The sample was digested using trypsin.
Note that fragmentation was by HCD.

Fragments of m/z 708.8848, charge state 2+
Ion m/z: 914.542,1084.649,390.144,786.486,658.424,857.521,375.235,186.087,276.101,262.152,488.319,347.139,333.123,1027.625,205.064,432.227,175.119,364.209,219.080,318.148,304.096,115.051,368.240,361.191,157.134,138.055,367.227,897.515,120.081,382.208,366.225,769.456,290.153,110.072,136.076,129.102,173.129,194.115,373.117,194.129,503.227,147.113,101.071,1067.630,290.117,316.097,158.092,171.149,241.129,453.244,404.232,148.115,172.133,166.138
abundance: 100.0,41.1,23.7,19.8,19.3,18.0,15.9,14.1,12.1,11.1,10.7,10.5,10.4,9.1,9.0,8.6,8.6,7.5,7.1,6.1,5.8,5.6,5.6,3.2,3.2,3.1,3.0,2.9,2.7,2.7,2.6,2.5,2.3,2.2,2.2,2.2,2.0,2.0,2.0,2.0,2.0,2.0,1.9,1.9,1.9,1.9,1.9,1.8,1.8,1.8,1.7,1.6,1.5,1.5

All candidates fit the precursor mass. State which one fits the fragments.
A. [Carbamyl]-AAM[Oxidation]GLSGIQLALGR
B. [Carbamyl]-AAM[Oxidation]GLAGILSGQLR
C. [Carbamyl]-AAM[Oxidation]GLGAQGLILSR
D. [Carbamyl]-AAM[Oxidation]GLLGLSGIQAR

It is C, [Carbamyl]-AAM[Oxidation]GLGAQGLILSR.

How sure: 85%
Matched peaks: 101.07 -> imm. Q; 115.05 -> b1; 158.09 -> a2; 175.12 -> y1; 186.09 -> b2; 205.06 -> internal M[Oxidation]G; 219.08 -> internal AM[Oxidation]; 262.15 -> y2; 276.10 -> internal AM[Oxidation]G; 318.15 -> internal M[Oxidation]GL; 333.12 -> b3; 375.24 -> y3; 390.14 -> b4; 488.32 -> y4; 503.23 -> b5; 658.42 -> y6; 769.46 -> y7-NH3; 786.49 -> y7; 857.52 -> y8; 897.52 -> y9-NH3; 914.54 -> y9; 1027.63 -> y10; 1067.63 -> y11-NH3; 1084.65 -> y11